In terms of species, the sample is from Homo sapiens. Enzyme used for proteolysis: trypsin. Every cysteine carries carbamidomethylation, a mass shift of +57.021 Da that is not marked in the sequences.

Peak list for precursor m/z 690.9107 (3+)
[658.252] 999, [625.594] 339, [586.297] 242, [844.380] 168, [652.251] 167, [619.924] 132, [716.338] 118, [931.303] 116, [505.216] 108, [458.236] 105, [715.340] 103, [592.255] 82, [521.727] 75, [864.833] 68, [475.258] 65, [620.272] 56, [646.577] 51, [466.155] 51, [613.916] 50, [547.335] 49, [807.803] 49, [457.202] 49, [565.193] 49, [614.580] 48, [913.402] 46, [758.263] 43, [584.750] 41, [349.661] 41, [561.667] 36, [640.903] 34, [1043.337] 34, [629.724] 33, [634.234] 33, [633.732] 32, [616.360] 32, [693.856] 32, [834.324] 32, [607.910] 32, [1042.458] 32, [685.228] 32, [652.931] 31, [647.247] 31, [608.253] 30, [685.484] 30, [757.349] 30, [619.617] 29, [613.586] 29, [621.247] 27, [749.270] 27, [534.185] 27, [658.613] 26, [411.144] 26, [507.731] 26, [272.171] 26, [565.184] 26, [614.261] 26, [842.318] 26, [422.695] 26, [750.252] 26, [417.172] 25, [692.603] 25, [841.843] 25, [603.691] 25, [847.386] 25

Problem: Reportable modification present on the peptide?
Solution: Yes, the peptide carries phosphorylation on S8 and phosphorylation on S11.

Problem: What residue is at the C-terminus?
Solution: Lysine, K.

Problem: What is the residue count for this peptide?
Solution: Length: 17 residues.

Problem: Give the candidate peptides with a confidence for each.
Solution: RSDVQEES(+79.97)EGS(+79.97)DTDDNK
Estimated probability: 0.98

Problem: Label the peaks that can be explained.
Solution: b6-NH3 2+ 349.661, y8-H3PO4 2+ 417.172, b7 2+ 422.695, b8-H3PO4 2+ 457.202, b4 458.236, y8 2+ 466.155, b9-H3PO4 2+ 521.727, y10-H3PO4 2+ 565.184, b5 586.297, y5 592.255, b11-H3PO4 2+ 633.732, b11-H3PO4 2+ iso1 634.234, precursor-H3PO4 3+ 658.252, precursor-NH3 3+ 685.228, b6 715.340, y13-H3PO4 2+ 758.263, y14-H3PO4 2+ 807.803, b7 844.380, b8-H3PO4 913.402, y8 931.303, b9-H3PO4 1042.458, y9-NH3 1043.337

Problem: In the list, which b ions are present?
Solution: b4, b5, b6 and b7.